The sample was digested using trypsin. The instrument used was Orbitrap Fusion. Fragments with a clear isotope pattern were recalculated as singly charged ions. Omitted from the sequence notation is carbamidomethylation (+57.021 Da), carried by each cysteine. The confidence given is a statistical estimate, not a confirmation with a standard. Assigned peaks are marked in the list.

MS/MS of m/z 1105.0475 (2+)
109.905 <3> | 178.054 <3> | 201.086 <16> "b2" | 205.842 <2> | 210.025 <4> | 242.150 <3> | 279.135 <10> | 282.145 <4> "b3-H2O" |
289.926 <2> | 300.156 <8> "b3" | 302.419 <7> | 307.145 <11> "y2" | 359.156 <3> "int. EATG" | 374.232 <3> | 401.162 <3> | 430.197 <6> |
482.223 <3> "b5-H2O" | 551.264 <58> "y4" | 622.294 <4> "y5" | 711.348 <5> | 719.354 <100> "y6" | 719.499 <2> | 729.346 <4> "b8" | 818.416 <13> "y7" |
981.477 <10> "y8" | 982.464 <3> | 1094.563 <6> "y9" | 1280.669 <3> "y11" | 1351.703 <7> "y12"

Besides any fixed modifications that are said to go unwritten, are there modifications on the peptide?
No, there is none to report.

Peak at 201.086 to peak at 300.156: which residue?
The separation is 99.070, consistent with valine (V) at residue mass 99.068.

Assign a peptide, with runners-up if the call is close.
EAVEATGAEASVIYVPAPFCK
Probability correct: 99%
Runners-up: none

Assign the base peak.
That peak, m/z 719.354, is y6: the last 6 residues (PAPFCK), charge 1+.

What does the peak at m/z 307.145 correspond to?
The ion at m/z 307.145 is y2, corresponding to the last 2 residues (CK), charge 1+.

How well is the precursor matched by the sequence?
The error is +1.4 ppm, given a calculated m/z of 1105.0459.